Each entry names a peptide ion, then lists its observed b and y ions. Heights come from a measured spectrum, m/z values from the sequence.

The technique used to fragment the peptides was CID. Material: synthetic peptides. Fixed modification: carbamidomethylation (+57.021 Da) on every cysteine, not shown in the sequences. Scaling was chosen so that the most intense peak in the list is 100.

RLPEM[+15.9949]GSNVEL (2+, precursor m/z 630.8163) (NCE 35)
565.269(100) "b10^2",
500.748(38) "b9^2",
1000.488(28) "b9",
901.420(6) "b8",
270.192(5) "b2",
991.440(5) "y9",
261.145(4) "y2",
496.288(4) "b4",
643.323(3) "b5",
787.377(3) "b7",
451.213(2) "b8^2",
765.345(2) "y7",
1129.531(2) "b10",
360.213(1) "y3"

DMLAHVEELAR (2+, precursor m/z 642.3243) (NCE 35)
584.811(100) "y10^2",
853.453(30) "y7",
617.325(29) "y5",
716.394(28) "y6",
427.230(24) "y7^2",
568.255(21) "b5",
519.750(19) "b9^2",
924.490(16) "y8",
1109.530(13) "b10",
462.749(11) "y8^2",
925.408(11) "b8",
488.283(10) "y4",
667.323(9) "b6",
463.208(8) "b8^2",
555.268(8) "b10^2",
247.075(7) "b2",
360.159(7) "b3",
359.240(6) "y3",
1037.574(5) "y9",
398.687(4) "b7^2",
431.196(4) "b4",
796.366(4) "b7",
1038.492(3) "b9",
246.156(2) "y2",
309.166(2) "y5^2",
284.631(1) "b5^2"

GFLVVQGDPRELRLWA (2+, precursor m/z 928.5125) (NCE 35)
1040.600(100) "y8",
520.804(73) "y8^2",
816.425(17) "b8",
417.250(7) "b4",
516.318(6) "b5",
658.404(5) "y5",
787.446(5) "y6",
318.181(4) "b3",
644.377(4) "b6",
389.218(3) "y3",
545.319(2) "y4",
769.926(2) "y13^2",
826.468(2) "y14^2",
883.989(2) "b15^2",
900.002(2) "y15^2",
1198.621(2) "b11",
701.398(1) "b7",
720.391(1) "y12^2",
1155.627(1) "y9",
1212.648(1) "y10"

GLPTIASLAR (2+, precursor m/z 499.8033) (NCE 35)
414.751(100) "y8^2",
517.309(11) "y5",
482.297(8) "b5",
828.494(6) "y8",
446.272(4) "y4",
553.334(4) "b6",
246.156(2) "y2",
359.240(2) "y3",
630.393(2) "y6",
753.451(2) "b8",
640.366(1) "b7"

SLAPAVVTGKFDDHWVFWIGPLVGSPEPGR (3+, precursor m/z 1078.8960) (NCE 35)
1065.569(100) "y11",
1008.547(70) "y10",
1029.018(43) "b18^2",
1114.070(41) "b20^2",
935.978(37) "b17^2",
1178.653(34) "y12",
699.342(33) "y7",
1268.673(30) "b23^2",
862.444(29) "b16^2",
1219.139(25) "b22^2",
1364.732(22) "y13",
1348.685(21) "y24^2",
812.910(19) "b15^2",
1511.801(19) "y14",
798.410(17) "y8",
1299.150(16) "y23^2",
1453.747(14) "b27^2",
1340.700(13) "b25^2",
1186.647(12) "b12",
1297.184(12) "b24^2",
539.319(11) "b6",
1438.733(11) "b14",
1025.021(10) "y18^2",
1162.597(10) "b21^2",
1220.116(10) "y21^2",
1433.737(10) "y26^2",
555.289(9) "y5",
642.321(9) "y6",
967.507(9) "y17^2",
1301.674(9) "b13",
1398.219(8) "y25^2",
1248.627(7) "y22^2",
1482.264(7) "y27^2",
638.387(6) "b7",
719.870(6) "b14^2",
924.551(6) "b10",
1610.869(6) "y15",
739.435(5) "b8",
805.938(5) "y15^2",
911.495(5) "y9",
1156.068(5) "y20^2",
329.193(4) "y3",
440.250(4) "b5",
589.830(4) "y12^2",
651.340(4) "b13^2",
796.456(4) "b9",
898.978(4) "y16^2",
1085.560(4) "b19^2",
1502.274(4) "b28^2",
1530.785(4) "b29^2",
504.777(3) "y10^2",
369.213(2) "b4",
456.251(2) "y9^2",
458.236(2) "y4",
462.779(2) "b10^2",
533.288(2) "y11^2",
536.313(2) "b11^2",
593.827(2) "b12^2",
682.870(2) "y13^2",
756.404(2) "y14^2",
1517.782(2) "y28^2",
1624.812(2) "b15",
399.709(1) "y8^2",
1071.620(1) "b11",
1082.534(1) "y19^2",
1574.324(1) "y29^2",
1870.949(1) "b17"

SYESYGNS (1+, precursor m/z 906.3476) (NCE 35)
801.305(100) "b7",
656.252(61) "y6",
527.210(54) "y5",
630.241(53) "b5",
687.262(39) "b6",
440.178(33) "y4",
380.145(12) "b3",
467.177(8) "b4",
819.316(4) "y7"

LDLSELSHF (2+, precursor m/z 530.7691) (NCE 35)
503.261(100) "y4",
448.230(36) "b8^2",
895.452(12) "b8",
719.336(7) "y6",
832.420(7) "y7",
166.086(4) "y1",
632.304(3) "y5",
229.118(2) "b2",
390.177(2) "y3",
416.714(2) "y7^2",
947.447(2) "y8",
342.202(1) "b3",
429.234(1) "b4",
474.227(1) "y8^2",
671.361(1) "b6"

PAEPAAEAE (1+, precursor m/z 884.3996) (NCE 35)
587.267(100) "y6",
737.346(59) "b8",
666.309(58) "b7",
537.267(16) "b6",
716.310(13) "y7",
298.140(7) "b3",
466.230(7) "b5",
395.193(5) "b4",
490.214(1) "y5",
787.347(1) "y8"

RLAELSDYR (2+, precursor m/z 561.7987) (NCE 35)
785.415(100) "b7",
338.182(83) "y2",
470.272(2) "b4",
653.325(2) "y5",
966.489(2) "y8",
175.119(1) "y1",
948.479(1) "b8"

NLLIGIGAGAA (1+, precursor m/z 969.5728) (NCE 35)
880.525(100) "b10",
624.408(26) "b6",
752.466(21) "b8",
809.488(21) "b9",
516.278(17) "y7",
629.362(8) "y8",
742.446(8) "y9",
511.324(7) "b5",
681.429(5) "b7",
459.256(4) "y6",
855.530(2) "y10"

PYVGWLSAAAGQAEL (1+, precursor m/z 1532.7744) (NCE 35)
1401.680(100) "b14",
1201.600(90) "b12",
1272.637(85) "b13",
1016.520(59) "b10",
945.483(42) "b9",
716.377(35) "b6",
874.446(22) "b8",
817.405(19) "y9",
1073.542(18) "b11",
803.409(16) "b7",
1173.590(13) "y12",
930.489(10) "y10",
603.293(8) "b5",
659.336(4) "y7",
730.373(4) "y8",
1116.568(4) "y11",
588.299(3) "y6",
517.262(2) "y5"

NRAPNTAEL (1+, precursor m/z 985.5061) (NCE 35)
854.411(100) "b8",
644.325(33) "y6",
715.362(16) "y7",
725.369(12) "b7",
342.188(10) "b3",
553.284(9) "b5",
871.463(9) "y8",
654.332(6) "b6",
439.241(3) "b4"

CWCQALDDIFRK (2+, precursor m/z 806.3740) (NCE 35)
678.393(100) "y5",
563.366(62) "y4",
977.541(51) "y8",
906.504(47) "y7",
793.420(39) "y6",
1265.631(39) "y10",
633.319(31) "y10^2",
507.148(29) "b3",
1105.600(29) "y9",
934.355(26) "b7",
1049.381(22) "b8",
347.117(19) "b2",
706.244(19) "b5",
733.321(18) "b11^2",
450.282(16) "y3",
635.206(16) "b4",
726.359(15) "y11^2",
819.328(8) "b6",
303.214(7) "y2",
1465.635(7) "b11",
489.274(4) "y8^2",
1162.466(4) "b9",
1309.534(2) "b10",
397.214(1) "y6^2",
553.304(1) "y9^2"